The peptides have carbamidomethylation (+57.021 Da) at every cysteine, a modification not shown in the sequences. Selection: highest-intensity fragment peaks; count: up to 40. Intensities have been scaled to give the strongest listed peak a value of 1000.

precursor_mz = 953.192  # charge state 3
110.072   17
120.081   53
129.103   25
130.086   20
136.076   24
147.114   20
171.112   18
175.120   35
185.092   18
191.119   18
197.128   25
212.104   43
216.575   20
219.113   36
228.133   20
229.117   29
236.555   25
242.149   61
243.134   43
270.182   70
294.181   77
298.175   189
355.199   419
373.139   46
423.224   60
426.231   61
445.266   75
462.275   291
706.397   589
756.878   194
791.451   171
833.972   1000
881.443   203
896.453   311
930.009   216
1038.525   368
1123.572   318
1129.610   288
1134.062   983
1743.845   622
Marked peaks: 110.072: H immonium | 120.081: F immonium | 129.103: y1-H2O | 130.086: y1-NH3 | 147.114: y1 | 185.092: b2 | 242.149: internal AIG | 270.182: a3 | 294.181: y2 | 298.175: b3 | 355.199: b4 | 423.224: internal PPLD | 462.275: y4 | 706.397: y6 | 1129.610: y20-NH3++
Peptide matches:
#1 (ac)-AAIGMPPHILALFQARPPLDPFPAFK	0.90
Modifications: acetylation on the N-terminus | Calculated monoisotopic mass: 2856.5513 Da | Explained intensity: 31% | Bond coverage: 7 of 25 | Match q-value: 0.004 | Protein match: RNA recognition motif-containing protein (BN1205_044210, B9Q072) | Protein positions: 2-27 | Order not shown by the fragments: A1-A2, M5-D20, P21-F22, P23-A24

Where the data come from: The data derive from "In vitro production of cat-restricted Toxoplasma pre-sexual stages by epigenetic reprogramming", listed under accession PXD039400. The study covers Homo sapiens and Toxoplasma gondii RH. The sample: strain: RH AP2XII-1 mAID / AP2XI-2 mAID; material: infected human foreskin fibroblast cells; genotype: AP2XII-1 and AP2XI-2 conditional double knockdown (auxin-inducible degron); treatment: indole-3-acetic acid (AP2 depletion); time: 48 h; medium: DMEM with 10% fetal bovine serum. The peptides come from proteins digested with trypsin. Spectra from Q Exactive HF.